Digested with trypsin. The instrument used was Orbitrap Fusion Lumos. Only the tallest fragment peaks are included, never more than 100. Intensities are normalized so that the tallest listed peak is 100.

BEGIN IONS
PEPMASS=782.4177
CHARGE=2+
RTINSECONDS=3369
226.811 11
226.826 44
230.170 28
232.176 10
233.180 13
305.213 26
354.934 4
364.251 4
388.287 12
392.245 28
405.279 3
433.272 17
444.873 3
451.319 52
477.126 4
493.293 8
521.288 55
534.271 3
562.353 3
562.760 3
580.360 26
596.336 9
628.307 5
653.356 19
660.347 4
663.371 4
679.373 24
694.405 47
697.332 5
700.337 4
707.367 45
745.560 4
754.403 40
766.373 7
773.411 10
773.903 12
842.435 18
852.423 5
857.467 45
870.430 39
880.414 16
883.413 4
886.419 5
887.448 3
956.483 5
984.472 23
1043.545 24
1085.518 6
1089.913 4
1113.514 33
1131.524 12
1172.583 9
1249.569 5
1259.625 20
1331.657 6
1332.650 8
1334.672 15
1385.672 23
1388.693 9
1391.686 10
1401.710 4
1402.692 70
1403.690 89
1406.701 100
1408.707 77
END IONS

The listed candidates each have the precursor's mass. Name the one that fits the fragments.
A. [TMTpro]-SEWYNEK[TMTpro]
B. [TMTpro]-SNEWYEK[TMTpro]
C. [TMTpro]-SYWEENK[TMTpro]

A, which is [TMTpro]-SEWYNEK[TMTpro]. b and y ions with a match: 12 for A, 6 for B and 6 for C.

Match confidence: 99%
Marked peaks: {"b2": 521.288, "y1": 451.319, "y3": 694.405, "b3": 707.367, "y4": 857.467, "b4": 870.430, "b6": 1113.514, "b1": 392.245, "tag ion": 305.213, "y2": 580.360, "y5": 1043.545, "a3": 679.373, "b5": 984.472, "a4": 842.435, "parent-NH3^2+": 773.903, "parent-H2O^2+": 773.411, "y6": 1172.583, "a2": 493.293, "a6": 1085.518, "b4-H2O": 852.423, "a5": 956.483, "a1": 364.251, "y2-H2O": 562.353}